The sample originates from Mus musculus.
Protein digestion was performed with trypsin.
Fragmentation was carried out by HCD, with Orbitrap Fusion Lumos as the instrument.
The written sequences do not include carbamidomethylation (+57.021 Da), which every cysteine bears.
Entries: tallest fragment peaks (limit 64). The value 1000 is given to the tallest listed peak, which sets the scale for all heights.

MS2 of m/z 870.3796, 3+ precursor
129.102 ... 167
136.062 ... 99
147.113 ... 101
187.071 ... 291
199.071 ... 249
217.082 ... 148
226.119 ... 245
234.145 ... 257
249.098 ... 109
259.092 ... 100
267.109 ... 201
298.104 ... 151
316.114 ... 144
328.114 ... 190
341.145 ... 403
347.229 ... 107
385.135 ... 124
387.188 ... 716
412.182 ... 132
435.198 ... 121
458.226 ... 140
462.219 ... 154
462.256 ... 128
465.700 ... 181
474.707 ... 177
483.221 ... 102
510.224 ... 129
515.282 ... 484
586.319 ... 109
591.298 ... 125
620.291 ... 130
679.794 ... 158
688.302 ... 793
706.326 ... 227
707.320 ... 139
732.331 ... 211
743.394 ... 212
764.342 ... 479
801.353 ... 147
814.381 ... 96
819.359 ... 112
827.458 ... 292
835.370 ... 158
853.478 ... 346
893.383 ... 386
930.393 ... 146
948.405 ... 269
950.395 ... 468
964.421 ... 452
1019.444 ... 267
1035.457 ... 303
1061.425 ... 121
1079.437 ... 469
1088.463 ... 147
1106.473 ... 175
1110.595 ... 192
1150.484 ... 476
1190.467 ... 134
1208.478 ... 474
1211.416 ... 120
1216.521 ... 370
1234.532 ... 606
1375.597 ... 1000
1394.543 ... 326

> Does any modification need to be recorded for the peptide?
No reportable modification.

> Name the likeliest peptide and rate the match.
EHPAPEASEASQPQDAAEGSSAGEEK
Confidence: 99%
Alternative assignments: none close

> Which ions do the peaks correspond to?
y(1)-H2O at 129.102 | y(1) at 147.113 | int(DA) at 187.071 | int(SE-H2O) at 199.071 | int(SE) at 217.082 | int(QP) at 226.119 | b(2)-H2O at 249.098 | int(EE) at 259.092 | b(2) at 267.109 | int(GEE-H2O) at 298.104 | int(GEE) at 316.114 | int(PQD) at 341.145 | y(3)-H2O at 387.188 | int(PQDA) at 412.182 | b(4) at 435.198 | y(4) at 462.219 | b(9)-H2O²⁺ at 465.700 | b(9)²⁺ at 474.707 | int(PQDAA) at 483.221 | b(10)²⁺ at 510.224 | y(6) at 620.291 | y(14)-NH3²⁺ at 679.794 | y(14)²⁺ at 688.302 | y(7) at 707.320 | b(7) at 732.331 | y(8) at 764.342 | b(8)-H2O at 801.353 | b(8) at 819.359 | y(9) at 893.383 | b(9)-H2O at 930.393 | b(9) at 948.405 | y(10) at 964.421 | b(10) at 1019.444 | y(11) at 1035.457 | b(11)-H2O at 1088.463 | b(11) at 1106.473 | y(12) at 1150.484 | b(12)-H2O at 1216.521 | b(12) at 1234.532 | y(14) at 1375.597